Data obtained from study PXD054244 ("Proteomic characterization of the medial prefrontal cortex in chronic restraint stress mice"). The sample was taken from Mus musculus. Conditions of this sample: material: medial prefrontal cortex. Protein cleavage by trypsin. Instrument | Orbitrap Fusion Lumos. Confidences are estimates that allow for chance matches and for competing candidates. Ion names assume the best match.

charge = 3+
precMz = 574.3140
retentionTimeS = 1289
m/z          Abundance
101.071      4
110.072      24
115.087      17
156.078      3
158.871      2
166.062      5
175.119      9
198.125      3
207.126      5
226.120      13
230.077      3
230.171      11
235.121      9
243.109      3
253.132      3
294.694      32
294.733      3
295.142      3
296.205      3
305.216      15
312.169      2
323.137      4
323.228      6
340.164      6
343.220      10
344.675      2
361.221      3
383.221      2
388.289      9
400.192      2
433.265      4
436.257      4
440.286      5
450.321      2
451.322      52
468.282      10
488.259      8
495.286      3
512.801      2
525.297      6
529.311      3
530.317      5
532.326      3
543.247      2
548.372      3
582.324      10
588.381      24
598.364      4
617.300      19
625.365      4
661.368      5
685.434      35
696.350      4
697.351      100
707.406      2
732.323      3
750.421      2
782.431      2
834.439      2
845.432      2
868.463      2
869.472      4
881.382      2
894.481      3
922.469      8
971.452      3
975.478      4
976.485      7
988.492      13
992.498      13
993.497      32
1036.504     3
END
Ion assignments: 451.322 y1, 588.381 y2, 294.694 y2^2, 685.434 y3, 343.220 y3^2, 512.801 y6^2, 468.282 b1, 525.297 b2, 582.324 b3, 697.351 b4, 922.469 b6, 1036.504 b7, 440.286 a1, 198.125 int PQ-CO, 207.126 int PH-CO, 226.120 int PQ, 230.077 int GGD, 235.121 int PH, 243.109 int QN, 340.164 int PQN, 101.071 imm Q, 110.072 imm H, 305.216 tag ion
What it could be:
- [+304.2071]-YGGDPQNPHK[+304.2071] (confident)
Modifications: a TMTpro tag on the N-terminus and a TMTpro tag on K10
Chemical formula: C64[13C]14H119N17[15N]4O22
Calculated mass: 1719.9190 Da
Bonds covered: 8 of 9
Species: Mus musculus
Residues the ladder does not order: P5-Q6